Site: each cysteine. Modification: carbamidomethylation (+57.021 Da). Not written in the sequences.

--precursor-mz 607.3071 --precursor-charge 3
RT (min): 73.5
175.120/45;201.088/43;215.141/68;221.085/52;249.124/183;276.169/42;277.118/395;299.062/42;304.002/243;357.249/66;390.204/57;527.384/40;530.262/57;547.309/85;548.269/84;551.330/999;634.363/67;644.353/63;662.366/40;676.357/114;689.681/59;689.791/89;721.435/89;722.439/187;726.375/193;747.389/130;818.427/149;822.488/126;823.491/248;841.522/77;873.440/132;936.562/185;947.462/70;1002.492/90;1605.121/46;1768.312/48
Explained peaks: 547.309 (y5), 676.357 (y6), 747.389 (y7), 818.427 (y8), 947.462 (y9), 726.375 (b8), 873.440 (b9), 1002.492 (b10)
Proposed peptide: KGPDGLSAFEAAESEAIK
Posterior probability: 0.90
Molecular formula: C79H126N20O29; Monoisotopic mass: 1818.9000 Da; Backbone bonds with an ion: 6 of 17; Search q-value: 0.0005; From protein: Myotrophin (mtpn, Q7T2B9); Protein's organism: Danio rerio; Observed mass: 1818.899 Da; Residues whose order the peaks leave open: K1-A8, S14-K18

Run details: Sample species: Danio rerio. Recorded for this sample: material: photoreceptor outer segments (retina); genotype: bbs1 knockout; time: adult, 5 months; extract: sucrose gradient enriched outer segments. Enzyme used for proteolysis: trypsin. Recorded with HCD fragmentation (instrument: Q Exactive HF).